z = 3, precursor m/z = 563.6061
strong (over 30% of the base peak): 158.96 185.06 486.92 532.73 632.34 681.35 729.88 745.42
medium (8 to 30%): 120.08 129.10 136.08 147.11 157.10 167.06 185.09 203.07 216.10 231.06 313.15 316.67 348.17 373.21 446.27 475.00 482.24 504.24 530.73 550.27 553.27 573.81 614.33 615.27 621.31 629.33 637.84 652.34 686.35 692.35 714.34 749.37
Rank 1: no reliable match
Precursor neutral mass: 1687.796 Da

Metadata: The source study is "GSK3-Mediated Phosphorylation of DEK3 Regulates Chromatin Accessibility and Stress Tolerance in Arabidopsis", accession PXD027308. This sample is of Arabidopsis thaliana origin. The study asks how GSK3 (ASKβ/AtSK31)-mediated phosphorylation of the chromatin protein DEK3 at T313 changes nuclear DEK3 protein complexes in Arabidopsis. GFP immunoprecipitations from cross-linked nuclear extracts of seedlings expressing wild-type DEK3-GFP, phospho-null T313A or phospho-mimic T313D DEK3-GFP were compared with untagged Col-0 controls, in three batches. Conditions of this sample: material: seedling nuclei; time: 10 days old; treatment: GFP immunoprecipitation; extract: anti-GFP pull-down of cross-linked nuclear extract. The proteins had been digested by trypsin. Mass spectrometer: Q Exactive. Fragmentation method: HCD.